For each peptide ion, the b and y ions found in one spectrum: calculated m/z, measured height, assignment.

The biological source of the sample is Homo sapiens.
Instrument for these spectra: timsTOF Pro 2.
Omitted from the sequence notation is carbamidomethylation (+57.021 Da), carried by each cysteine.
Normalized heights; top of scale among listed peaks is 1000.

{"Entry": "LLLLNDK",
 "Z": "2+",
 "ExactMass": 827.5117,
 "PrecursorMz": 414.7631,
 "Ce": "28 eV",
 "peaks": {"227.175": [485, "b2"], "262.140": [420, "y2"], "340.259": [391, "b3"], "376.183": [805, "y3"], "489.267": [503, "y4"], "602.351": [1000, "y5"], "715.435": [568, "y6"]}}

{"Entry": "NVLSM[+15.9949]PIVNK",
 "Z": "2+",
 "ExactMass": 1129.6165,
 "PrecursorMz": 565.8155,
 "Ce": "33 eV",
 "peaks": {"414.235": [1000, "b4"], "570.361": [930, "y5"], "658.323": [410, "b6"], "717.396": [770, "y6"], "771.407": [480, "b7"], "804.428": [500, "y7"], "870.475": [410, "b8"], "917.512": [630, "y8"], "1016.581": [460, "y9"]}}

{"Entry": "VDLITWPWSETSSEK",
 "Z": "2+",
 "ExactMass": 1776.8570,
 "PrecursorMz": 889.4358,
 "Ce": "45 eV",
 "peaks": {"328.187": [1000, "b3"], "363.187": [125, "y3"], "441.271": [136, "b4"], "542.318": [852, "b5"], "680.310": [966, "y6"], "728.398": [705, "b6"], "767.342": [261, "y7"], "953.421": [739, "y8"], "1050.474": [659, "y9"], "1236.553": [477, "y10"], "1337.601": [352, "y11"], "1450.685": [398, "y12"]}}

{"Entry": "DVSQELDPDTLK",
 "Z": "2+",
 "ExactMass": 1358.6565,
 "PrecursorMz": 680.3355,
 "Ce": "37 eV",
 "peaks": {"260.197": [236, "y2"], "361.245": [414, "y3"], "430.193": [232, "b4"], "559.236": [365, "b5"], "573.324": [1000, "y5"], "672.320": [305, "b6"], "688.351": [463, "y6"], "787.347": [350, "b7"], "801.435": [325, "y7"], "930.478": [276, "y8"], "1058.536": [227, "y9"], "1100.474": [202, "b10"], "1145.568": [310, "y10"]}}

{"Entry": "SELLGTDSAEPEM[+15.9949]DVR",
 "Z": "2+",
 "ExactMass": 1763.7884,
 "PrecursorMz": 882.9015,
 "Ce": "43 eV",
 "peaks": {"330.166": [713, "b3"], "443.250": [634, "b4"], "601.319": [614, "b6"], "716.346": [465, "b7"], "762.345": [1000, "y6"], "874.415": [634, "b9"], "891.388": [673, "y7"], "1049.457": [604, "y9"]}}

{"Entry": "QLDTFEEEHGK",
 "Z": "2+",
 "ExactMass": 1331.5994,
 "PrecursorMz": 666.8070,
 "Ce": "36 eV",
 "peaks": {"341.193": [1000, "y3"], "470.236": [469, "y4"], "599.278": [655, "y5"], "605.293": [672, "b5"], "728.321": [407, "y6"], "863.378": [381, "b7"], "875.389": [89, "y7"], "976.437": [982, "y8"], "992.421": [301, "b8"], "1091.464": [752, "y9"], "1204.548": [381, "y10"]}}

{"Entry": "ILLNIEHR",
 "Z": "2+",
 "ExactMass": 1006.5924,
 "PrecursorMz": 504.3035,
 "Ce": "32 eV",
 "peaks": {"441.220": [1000, "y3"], "554.305": [841, "y4"], "668.347": [695, "y5"], "781.432": [829, "y6"], "894.516": [463, "y7"]}}